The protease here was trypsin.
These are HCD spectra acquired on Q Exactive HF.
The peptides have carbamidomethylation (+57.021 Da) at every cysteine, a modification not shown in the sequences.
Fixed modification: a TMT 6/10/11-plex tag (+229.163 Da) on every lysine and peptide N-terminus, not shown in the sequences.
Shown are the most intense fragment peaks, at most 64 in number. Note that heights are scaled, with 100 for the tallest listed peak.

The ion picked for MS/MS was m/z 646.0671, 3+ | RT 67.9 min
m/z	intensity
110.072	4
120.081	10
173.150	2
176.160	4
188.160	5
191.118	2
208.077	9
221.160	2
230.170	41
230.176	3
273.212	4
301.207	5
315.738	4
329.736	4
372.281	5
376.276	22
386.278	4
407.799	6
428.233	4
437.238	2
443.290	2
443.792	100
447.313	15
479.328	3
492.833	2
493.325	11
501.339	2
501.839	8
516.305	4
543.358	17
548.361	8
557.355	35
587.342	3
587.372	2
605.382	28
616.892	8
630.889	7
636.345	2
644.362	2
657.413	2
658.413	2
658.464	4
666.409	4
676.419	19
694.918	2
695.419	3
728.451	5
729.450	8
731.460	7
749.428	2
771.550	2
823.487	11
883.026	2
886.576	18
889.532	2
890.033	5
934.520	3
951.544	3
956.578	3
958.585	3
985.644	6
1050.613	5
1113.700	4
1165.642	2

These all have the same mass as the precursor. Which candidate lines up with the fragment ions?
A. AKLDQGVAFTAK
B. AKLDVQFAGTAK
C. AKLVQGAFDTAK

Select B (AKLDVQFAGTAK).

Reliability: very strong
Matched peaks:
imm(F) 120.08
intact tag 230.17
a1 273.21
b1 301.21
b2^2 329.74
y1 376.28
b3^2 386.28
b4^2 443.79
y2 447.31
b5^2 493.33
y3 548.36
b6^2 557.36
y4-18 587.37
y4 605.38
b7^2 630.89
y5-18 658.41
b2 658.46
b8^2 666.41
y5 676.42
b9^2 694.92
b9^2 isotope 695.42
b3 771.55
y6 823.49
b4 886.58
y7-17 934.52
y7 951.54
b5 985.64
y8 1050.61
b6 1113.70
y9 1165.64